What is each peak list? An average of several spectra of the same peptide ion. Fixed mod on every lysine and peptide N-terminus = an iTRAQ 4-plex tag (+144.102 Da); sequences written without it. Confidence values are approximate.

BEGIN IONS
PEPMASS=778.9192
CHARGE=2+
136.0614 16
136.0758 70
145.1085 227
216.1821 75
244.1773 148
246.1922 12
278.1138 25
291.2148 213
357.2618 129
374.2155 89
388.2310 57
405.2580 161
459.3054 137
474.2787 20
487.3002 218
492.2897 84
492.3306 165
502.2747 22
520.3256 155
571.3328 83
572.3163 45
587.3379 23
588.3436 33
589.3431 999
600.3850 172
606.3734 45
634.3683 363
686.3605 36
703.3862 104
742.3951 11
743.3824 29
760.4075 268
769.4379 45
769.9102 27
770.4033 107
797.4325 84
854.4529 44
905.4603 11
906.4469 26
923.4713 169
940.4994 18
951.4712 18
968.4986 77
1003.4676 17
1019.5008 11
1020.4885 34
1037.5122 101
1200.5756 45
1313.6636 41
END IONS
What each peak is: {"136.0758": "imm(Y)", "145.1085": "cleaved tag", "216.1821": "a1", "244.1773": "b1", "278.1138": "YN internal", "291.2148": "y1", "357.2618": "b2", "388.2310": "y2-NH3", "405.2580": "y2", "474.2787": "y3-H2O", "492.2897": "y3", "492.3306": "a3", "520.3256": "b3", "571.3328": "y4-H2O", "572.3163": "y4-NH3", "589.3431": "y4", "606.3734": "a4", "634.3683": "b4", "686.3605": "y5-NH3", "703.3862": "y5", "742.3951": "y6-H2O", "743.3824": "y6-NH3", "760.4075": "y6", "769.4379": "a5", "769.9102": "p-H2O^2+", "770.4033": "p-NH3^2+", "797.4325": "b5", "854.4529": "b6", "905.4603": "y7-H2O", "906.4469": "y7-NH3", "923.4713": "y7", "940.4994": "a7", "951.4712": "b7-NH3", "968.4986": "b7", "1019.5008": "y8-H2O", "1020.4885": "y8-NH3", "1037.5122": "y8", "1200.5756": "y9", "1313.6636": "y10"}
Proposed sequence: VLYNYGNPSNK, high, 99%
Modified residues: only the fixed ones
Backbone bonds with an ion: 10 of 10
Protein: P-type sodium-transporting ATPase4 (ATP4, A0A143ZZK9)
Protein positions: 527-537
Protein's organism: Plasmodium falciparum

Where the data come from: Sample organism: Plasmodium falciparum. Fragmentation type: HCD.